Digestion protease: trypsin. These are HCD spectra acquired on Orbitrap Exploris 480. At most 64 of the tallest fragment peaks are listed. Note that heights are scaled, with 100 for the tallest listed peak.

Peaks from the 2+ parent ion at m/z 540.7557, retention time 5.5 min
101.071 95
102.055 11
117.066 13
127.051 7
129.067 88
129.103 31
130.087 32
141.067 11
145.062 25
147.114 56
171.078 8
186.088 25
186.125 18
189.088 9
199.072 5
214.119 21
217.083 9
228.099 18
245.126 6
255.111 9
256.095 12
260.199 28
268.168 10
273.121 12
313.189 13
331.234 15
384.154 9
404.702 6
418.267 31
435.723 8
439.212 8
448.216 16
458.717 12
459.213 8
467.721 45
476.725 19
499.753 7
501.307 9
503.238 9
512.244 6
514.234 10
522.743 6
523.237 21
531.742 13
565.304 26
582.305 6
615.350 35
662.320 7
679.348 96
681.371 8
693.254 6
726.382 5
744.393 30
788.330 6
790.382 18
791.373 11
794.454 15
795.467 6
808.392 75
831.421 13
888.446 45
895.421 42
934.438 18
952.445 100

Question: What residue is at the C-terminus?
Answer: Lysine [K].

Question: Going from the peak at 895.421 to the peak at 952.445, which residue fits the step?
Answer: The spacing comes out at 57.024. That corresponds to glycine (G), residue mass 57.021.

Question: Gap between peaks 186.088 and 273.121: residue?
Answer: The residue mass of serine (S) is 87.032, which matches the gap of 87.033.

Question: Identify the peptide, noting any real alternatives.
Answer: GAGSENM[Oxidation]SALK, probability 99%

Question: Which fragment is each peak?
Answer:
- a2, 101.071
- immonium E, 102.055
- internal-GS-CO, 117.066
- internal-GS-H2O, 127.051
- b2, 129.067
- y1-H2O, 129.103
- y1-NH3, 130.087
- internal-GS, 145.062
- y1, 147.114
- b3, 186.088
- internal-SE-CO, 189.088
- internal-SE-H2O, 199.072
- internal-SE, 217.083
- a4, 245.126
- b4-H2O, 255.111
- y2, 260.199
- b4, 273.121
- y3, 331.234
- b5-H2O, 384.154
- y7++, 404.702
- y4, 418.267
- y8-H2O++, 439.212
- y8++, 448.216
- y9-H2O++, 467.721
- y9++, 476.725
- y5-CH4SO, 501.307
- y10-H2O++, 503.238
- y10++, 512.244
- y5, 565.304
- y6-CH4SO, 615.350
- y6-NH3, 662.320
- y6, 679.348
- y7-CH4SO, 744.393
- y7-H2O, 790.382
- y7, 808.392
- y8-CH4SO, 831.421
- y9-CH4SO, 888.446
- y8, 895.421
- y9-H2O, 934.438
- y9, 952.445

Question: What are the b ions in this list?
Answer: b2, b3 and b4.